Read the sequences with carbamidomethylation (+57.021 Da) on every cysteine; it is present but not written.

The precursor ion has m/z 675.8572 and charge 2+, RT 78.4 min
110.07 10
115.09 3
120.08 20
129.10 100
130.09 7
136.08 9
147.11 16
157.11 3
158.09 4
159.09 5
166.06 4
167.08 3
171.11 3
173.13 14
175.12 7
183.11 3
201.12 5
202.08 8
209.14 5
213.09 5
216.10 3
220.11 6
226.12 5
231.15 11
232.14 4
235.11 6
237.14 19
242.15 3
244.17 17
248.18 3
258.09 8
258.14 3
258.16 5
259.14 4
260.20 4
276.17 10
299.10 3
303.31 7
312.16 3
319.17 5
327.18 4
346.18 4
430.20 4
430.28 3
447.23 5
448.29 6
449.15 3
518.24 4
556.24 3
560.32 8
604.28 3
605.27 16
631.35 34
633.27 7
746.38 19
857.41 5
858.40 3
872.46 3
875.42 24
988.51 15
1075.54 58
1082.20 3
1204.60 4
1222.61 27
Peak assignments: 175.12 [y1], 232.14 [y2], 319.17 [y3], 447.23 [y4], 560.32 [y5], 631.35 [y6], 746.38 [y7], 875.42 [y8], 988.51 [y9], 1075.54 [y10], 1222.61 [y11], 276.17 [b2], 157.11 [y1-H2O], 158.09 [y1-NH3], 430.20 [y4-NH3], 857.41 [y8-H2O], 858.40 [y8-NH3], 1204.60 [y11-H2O], 258.16 [b2-H2O], 259.14 [b2-NH3], 346.18 [b3-NH3], 248.18 [a2], 173.13 [internal SI-CO], 183.11 [internal SI-H2O], 201.12 [internal SI], 216.10 [internal QS], 235.11 [internal FS], 242.15 [internal LQ], 120.08 [imm(F)]
Candidate: KFSIEDALQSGR, very strong
Elemental formula: C58H95N17O20 | Precursor mass error: +4.4 ppm | Matched intensity: 49% | Bond coverage: 11 of 11 | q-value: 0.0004 | Protein: Periplakin (Ppl, Q9R269)

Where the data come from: The sample was obtained from Mus musculus. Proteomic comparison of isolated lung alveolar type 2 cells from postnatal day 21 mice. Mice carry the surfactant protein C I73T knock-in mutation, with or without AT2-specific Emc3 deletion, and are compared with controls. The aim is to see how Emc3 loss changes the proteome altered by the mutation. Recorded for this sample: strain: C57BL/6J; material: isolated lung alveolar type 2 cells; genotype: wild type (WT/CreERT). Peptides were produced with trypsin as the protease. Spectra from Q Exactive HF, fragmentation method HCD.